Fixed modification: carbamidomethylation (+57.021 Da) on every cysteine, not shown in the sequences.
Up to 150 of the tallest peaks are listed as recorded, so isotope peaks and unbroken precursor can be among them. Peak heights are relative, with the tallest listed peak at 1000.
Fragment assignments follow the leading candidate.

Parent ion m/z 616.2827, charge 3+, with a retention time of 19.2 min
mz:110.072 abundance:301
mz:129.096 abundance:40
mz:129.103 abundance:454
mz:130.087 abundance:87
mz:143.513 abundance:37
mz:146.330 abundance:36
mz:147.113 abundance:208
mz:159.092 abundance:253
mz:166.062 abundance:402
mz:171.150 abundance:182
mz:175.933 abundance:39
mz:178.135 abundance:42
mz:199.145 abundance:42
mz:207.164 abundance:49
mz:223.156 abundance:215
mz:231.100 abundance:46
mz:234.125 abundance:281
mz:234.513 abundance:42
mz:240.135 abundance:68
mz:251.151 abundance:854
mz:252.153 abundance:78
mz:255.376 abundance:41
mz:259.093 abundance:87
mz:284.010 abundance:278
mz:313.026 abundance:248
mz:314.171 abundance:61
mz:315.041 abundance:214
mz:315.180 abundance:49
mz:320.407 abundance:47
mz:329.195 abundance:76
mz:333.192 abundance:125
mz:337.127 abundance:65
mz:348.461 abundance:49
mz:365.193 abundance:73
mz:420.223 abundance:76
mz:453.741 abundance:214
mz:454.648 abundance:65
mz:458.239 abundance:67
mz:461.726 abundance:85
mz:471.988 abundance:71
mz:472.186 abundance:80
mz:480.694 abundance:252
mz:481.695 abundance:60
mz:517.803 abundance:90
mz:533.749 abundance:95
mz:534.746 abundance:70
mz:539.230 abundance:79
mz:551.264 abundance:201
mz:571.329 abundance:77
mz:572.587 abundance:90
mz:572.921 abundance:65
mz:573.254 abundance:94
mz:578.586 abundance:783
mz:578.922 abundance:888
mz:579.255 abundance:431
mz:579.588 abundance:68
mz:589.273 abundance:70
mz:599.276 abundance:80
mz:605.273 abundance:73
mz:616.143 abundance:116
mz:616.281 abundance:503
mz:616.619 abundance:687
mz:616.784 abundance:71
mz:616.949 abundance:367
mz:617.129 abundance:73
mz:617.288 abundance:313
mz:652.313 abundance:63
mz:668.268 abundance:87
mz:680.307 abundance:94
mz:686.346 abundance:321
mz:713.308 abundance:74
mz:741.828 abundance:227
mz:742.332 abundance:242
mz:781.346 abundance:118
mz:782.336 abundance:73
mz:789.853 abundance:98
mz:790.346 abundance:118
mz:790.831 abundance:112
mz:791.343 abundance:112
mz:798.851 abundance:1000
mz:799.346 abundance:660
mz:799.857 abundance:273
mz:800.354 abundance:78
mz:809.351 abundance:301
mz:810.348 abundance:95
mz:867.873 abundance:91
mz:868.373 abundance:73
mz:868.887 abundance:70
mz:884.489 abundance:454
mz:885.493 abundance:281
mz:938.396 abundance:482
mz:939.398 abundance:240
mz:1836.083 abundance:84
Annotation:
mz,ion
110.072,H immonium
129.103,y(1)-H2O
130.087,y(1)-NH3
147.113,y(1)
159.092,W immonium
223.156,a(2)
231.100,internal-TE
251.151,b(2)
252.153,b(2) M+1
259.093,internal-EE
315.180,y(2)-H2O
333.192,y(2)
365.193,b(3)
420.223,y(3)
533.749,y(8)(2+)
551.264,y(4)
578.586,y(14)(3+)
578.922,y(14)(3+) M+1
579.255,y(14)(3+) M+2
579.588,y(14)(3+) M+3
589.273,y(9)-H2O(2+)
616.281,precursor(3+)
616.619,precursor(3+) M+1
616.949,precursor(3+) M+2
617.288,precursor(3+) M+3
652.313,b(6)
680.307,y(5)
713.308,y(11)(2+)
741.828,y(12)(2+)
742.332,y(12)(2+) M+1
781.346,b(7)
789.853,y(13)-H2O(2+)
790.346,y(13)-NH3(2+)
798.851,y(13)(2+)
799.346,y(13)(2+) M+1
809.351,y(6)
810.348,y(6) M+1
938.396,y(7)
939.398,y(7) M+1
Possible identities:
* IHNGTEEKEEEMSWK (confidence 0.99)
Elemental formula: C78H119N21O29S
Calculated monoisotopic mass: 1845.8203 Da
Precursor mass error: +3.2 ppm
Bond coverage: 13 of 14
Protein match: BRISC and BRCA1-A complex member 1 (BABAM1, Q9NWV8)
Position in protein: 248-262
Taxon: Homo sapiens

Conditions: The biological material was derived from Homo sapiens. Spectra were acquired by HCD fragmentation.